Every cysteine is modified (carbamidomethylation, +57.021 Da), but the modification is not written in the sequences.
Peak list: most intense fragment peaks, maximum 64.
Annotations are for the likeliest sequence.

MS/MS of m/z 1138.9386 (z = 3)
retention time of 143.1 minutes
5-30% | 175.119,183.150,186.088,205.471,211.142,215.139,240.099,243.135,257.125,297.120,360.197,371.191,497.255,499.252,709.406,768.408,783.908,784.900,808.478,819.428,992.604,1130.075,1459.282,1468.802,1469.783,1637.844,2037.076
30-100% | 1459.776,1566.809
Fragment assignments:
y1	175.119
internal-PL-28	183.150
internal-QG	186.088
internal-PL	211.142
a2	215.139
b2	243.135
internal-QGA	257.125
y3	360.197
b3	371.191
y4	497.255
b5	499.252
y6	709.406
y14^2	783.908
y7	808.478
y15^2	819.428
y9	992.604
y14	1566.809
y15	1637.844
Candidate sequences:
* LEQGAPLLSDELLGDILAPTCTDALVVLHQGR [strong]
Modifications: only the fixed ones | Calculated monoisotopic mass: 3413.7865 Da | Precursor error: +2.2 ppm | Intensity explained: 69% | Backbone bonds with an ion: 11 of 31 | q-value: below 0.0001 | Protein match: Beta-lactamase, putative (SPO3636, Q5LMC8) | Organism: Ruegeria pomeroyi | Measured neutral mass: 3413.794 Da | Order not fixed by the main ion series: L1-E2, G4-A5, P6-L17, P19-D23, A24-L25, V27-L28, Q30-G31

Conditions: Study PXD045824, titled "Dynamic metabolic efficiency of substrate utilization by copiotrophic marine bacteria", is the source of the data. Species listed for the study: Alteromonas macleodii and Ruegeria pomeroyi DSS-3. The sample: strain: DSS-3; material: cells; medium: acetate. Protease: trypsin. Run on Orbitrap Fusion.